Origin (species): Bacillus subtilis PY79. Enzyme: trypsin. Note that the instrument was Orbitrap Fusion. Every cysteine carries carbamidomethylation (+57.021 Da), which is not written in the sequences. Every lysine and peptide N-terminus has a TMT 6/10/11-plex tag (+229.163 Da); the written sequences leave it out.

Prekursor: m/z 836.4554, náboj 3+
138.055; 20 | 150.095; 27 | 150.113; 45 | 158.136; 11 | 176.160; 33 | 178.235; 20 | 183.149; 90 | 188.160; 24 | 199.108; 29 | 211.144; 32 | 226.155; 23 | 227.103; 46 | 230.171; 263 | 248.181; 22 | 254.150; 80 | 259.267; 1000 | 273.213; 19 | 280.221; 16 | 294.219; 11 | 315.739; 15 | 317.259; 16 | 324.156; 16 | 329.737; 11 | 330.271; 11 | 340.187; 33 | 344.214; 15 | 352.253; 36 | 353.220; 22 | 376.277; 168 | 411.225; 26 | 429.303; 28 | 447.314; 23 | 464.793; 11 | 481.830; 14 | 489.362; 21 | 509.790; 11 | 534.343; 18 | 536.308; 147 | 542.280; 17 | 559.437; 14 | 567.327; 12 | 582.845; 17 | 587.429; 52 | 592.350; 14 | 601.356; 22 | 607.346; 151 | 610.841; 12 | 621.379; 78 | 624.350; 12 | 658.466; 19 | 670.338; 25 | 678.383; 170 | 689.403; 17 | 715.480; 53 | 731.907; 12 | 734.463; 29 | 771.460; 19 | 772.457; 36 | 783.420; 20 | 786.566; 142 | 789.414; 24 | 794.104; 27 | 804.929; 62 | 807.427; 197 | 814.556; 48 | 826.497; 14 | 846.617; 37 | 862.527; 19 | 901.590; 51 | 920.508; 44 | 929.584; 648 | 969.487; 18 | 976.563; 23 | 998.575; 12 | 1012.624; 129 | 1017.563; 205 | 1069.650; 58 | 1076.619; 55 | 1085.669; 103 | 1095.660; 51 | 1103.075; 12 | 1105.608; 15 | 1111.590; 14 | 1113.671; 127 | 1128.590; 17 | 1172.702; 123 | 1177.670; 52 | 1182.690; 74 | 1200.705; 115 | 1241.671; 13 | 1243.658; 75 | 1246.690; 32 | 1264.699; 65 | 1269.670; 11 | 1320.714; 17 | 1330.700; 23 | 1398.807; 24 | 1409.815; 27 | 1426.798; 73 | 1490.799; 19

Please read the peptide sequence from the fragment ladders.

A neutral mass of 2506.344 Da follows from the precursor at m/z 836.4554 with charge 3+.

The y ions, taken from the C-terminus, build up from water plus a proton (19.018):
y1 376.277: +357.259 = K(+229.16)
y2 536.308: +160.031 = C(+57.02)
y3 607.346: +71.038 = A
y4 678.383: +71.037 = A
y5 807.427: +129.044 = E
y6 920.508: +113.081 = L/I
y7 1017.563: +97.055 = P
y9 1243.658: +226.095 = a gap that may be E + P (this step gives no order)
y10 1330.700: +87.042 = S
From the last y ion up to MH+: 1176.65 = an open gap

The b series goes from the N-terminus, and its starting value is a proton (1.007):
b1 587.429: +586.422 = K(+229.16) with the terminal +229.16
b2 658.466: +71.037 = A
b ion 814.556: +156.090 = a gap that may be R, or G + V (this step gives no order)
b ion 929.584: +115.028 = D
b ion 1076.619: +147.035 = M(+15.99)
b ion 1177.670: +101.051 = T
b ion 1264.699: +87.029 = S
b ion 1490.799: +226.100 = a gap that may be E + P (this step gives no order)

Together the steps give KA[gap 156.090]DM(ox)TS[gap 226.100]PLEAACK, with each open stretch written as its mass. Mass does not tell L from I, so L stands for either.

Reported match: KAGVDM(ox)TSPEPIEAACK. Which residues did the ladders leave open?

156.090 = GV (calculated 156.090)
226.100 = PE (calculated 226.095)
Total: 2506.338 Da calculated, 2506.344 Da from the precursor.

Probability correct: 99%
Interpreted peaks: y1 = 376.277; y2 = 536.308; y3 = 607.346; y4 = 678.383; y5 = 807.427; y6 = 920.508; y7 = 1017.563; y9 = 1243.658; y10 = 1330.700; b1 = 587.429; b1^2 = 294.219; b2 = 658.466; b2^2 = 329.737; b4 = 814.556; b5 = 929.584; b6 = 1076.619; b7 = 1177.670; b8 = 1264.699; b10 = 1490.799; y5-H2O = 789.414; y8-H2O = 1128.590; b6-CH4SO = 1012.624; b7-CH4SO = 1113.671; b8-CH4SO = 1200.705; b8-H2O = 1246.690; b10-CH4SO = 1426.798; a1 = 559.437; a4 = 786.566; a5 = 901.590; internal PEP = 324.156; internal EPI = 340.187; internal PIEA = 411.225; cleaved tag = 230.171